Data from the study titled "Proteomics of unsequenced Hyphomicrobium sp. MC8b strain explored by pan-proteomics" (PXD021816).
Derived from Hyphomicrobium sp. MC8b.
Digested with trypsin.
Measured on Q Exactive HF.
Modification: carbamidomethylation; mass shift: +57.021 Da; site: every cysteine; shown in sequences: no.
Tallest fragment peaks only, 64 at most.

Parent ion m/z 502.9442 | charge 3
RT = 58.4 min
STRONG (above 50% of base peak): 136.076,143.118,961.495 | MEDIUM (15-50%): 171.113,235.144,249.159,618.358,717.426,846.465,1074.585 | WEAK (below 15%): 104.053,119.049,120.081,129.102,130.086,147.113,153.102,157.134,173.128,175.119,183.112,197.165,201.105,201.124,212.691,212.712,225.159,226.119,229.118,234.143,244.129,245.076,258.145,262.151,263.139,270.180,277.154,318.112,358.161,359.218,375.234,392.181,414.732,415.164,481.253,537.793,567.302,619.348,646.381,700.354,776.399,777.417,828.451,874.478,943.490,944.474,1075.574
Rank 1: GIVYIDEVDKISR
Confidence: high, 99%
Mods: none; Formula: C67H111N17O22; Calculated mass: 1505.8090 Da; Matched intensity: 86%; Backbone bonds with an ion: 10 of 12; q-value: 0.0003; Measured neutral mass: 1505.811 Da; Order not shown by the fragments: G1-I2, D9-K10
Annotated peaks: {"immonium Y": 136.076, "a2": 143.118, "b2-H2O": 153.102, "b2": 171.113, "int(IS-CO)": 173.128, "y1": 175.119, "int(IS-H2O)": 183.112, "int(IS)": 201.124, "int(ID)": 229.118, "int(VY-CO)": 235.144, "int(DK)": 244.129, "int(DE)": 245.076, "int(YI-CO)": 249.159, "y2": 262.151, "int(VY)": 263.139, "b3": 270.180, "int(YI)": 277.154, "int(IDE)": 358.161, "y6^2": 359.218, "y3": 375.234, "int(YID)": 392.181, "y7-H2O^2": 414.732, "y8^2": 481.253, "y9^2": 537.793, "y5": 618.358, "y6": 717.426, "y7-H2O": 828.451, "y7": 846.465, "y8-H2O": 943.490, "y8-NH3": 944.474, "y8": 961.495, "y9": 1074.585}